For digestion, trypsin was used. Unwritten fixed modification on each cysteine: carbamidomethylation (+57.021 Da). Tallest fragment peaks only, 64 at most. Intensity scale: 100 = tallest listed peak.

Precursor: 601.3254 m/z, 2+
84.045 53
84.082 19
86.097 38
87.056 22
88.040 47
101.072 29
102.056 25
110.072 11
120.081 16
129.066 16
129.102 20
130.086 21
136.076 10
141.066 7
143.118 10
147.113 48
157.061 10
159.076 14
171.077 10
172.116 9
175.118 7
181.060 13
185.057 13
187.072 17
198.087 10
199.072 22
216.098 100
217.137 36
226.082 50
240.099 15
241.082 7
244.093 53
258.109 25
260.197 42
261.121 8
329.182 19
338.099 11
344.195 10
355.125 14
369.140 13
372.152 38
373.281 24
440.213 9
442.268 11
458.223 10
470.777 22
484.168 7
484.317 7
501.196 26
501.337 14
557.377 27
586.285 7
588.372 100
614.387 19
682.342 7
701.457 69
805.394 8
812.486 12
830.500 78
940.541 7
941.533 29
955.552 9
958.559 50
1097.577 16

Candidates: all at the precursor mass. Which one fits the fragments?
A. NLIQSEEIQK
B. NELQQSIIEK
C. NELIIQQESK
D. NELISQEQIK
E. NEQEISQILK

E (NEQEISQILK). Matched b and y ions: 1 for A, 3 for B, 3 for C, 4 for D and 11 for E.

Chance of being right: 0.99
Labelled peaks:
84.045: immonium E-H2O
84.082: immonium K-NH3
86.097: immonium L/I
87.056: a1
101.072: immonium Q
102.056: immonium E
129.102: y1-H2O
130.086: y1-NH3
147.113: y1
216.098: a2
226.082: b2-H2O
240.099: int EQ-H2O
244.093: b2
258.109: int EQ
260.197: y2
329.182: int ISQ
355.125: b3-NH3
372.152: b3
373.281: y3
442.268: int ISQI
458.223: int QEIS
470.777: y8-H2O++
484.168: b4-NH3
484.317: y4-NH3
501.196: b4
501.337: y4
588.372: y5
701.457: y6
812.486: y7-H2O
830.500: y7
940.541: y8-H2O
941.533: y8-NH3
958.559: y8